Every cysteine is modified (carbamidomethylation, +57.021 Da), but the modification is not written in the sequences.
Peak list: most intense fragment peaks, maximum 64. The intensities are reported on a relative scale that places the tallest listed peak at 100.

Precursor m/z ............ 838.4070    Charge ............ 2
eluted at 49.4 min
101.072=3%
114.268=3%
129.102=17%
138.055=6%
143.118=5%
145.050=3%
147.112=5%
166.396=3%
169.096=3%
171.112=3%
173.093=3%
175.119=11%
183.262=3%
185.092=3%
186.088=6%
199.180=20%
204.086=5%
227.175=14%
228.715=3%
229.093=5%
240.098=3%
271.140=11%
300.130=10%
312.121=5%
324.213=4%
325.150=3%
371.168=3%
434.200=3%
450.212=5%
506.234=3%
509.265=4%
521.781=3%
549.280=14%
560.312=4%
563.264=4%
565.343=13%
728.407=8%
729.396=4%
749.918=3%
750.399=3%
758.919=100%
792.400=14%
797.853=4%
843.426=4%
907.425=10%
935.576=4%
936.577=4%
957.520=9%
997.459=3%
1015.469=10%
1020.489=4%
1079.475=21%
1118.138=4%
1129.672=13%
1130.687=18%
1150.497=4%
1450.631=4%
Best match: LIANNAGDN[+0.9840]GSVVM[+15.9949]QR
Certainty: 99%
Mods: deamidation on N9 and oxidation on M14; Molecular formula: C67H114N22O26S; Theoretical neutral mass: 1674.7995 Da; Share of listed intensity explained: 30%; Backbone bonds with an ion: 7 of 15; Protein match: Uncharacterized protein (D9Q98_004164, A0A9D4TRI4); Position in protein: 495-510; Organism: Chlorella vulgaris; Neutral mass: 1674.799 Da; Residues the ladder does not order: A3-A6, G7-D8, G10-V12, M14-Q15
Fragment annotation: [(175.119, "y1"), (450.212, "y3"), (549.280, "y4"), (792.400, "y7"), (907.425, "y8"), (1079.475, "y10"), (227.175, "b2"), (728.407, "y7-CH4SO"), (843.426, "y8-CH4SO"), (509.265, "b5-NH3"), (199.180, "a2"), (300.130, "int(ANN)"), (371.168, "int(ANNA)"), (101.072, "imm(Q)")]

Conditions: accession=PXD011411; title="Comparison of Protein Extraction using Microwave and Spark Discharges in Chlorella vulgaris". Taxon: Chlorella vulgaris. Experimental condition: material: whole cells; treatment: spark discharge; extract: pellet; time: directly processed. The sample was digested using trypsin. Fragmentation: HCD; instrument: Q Exactive.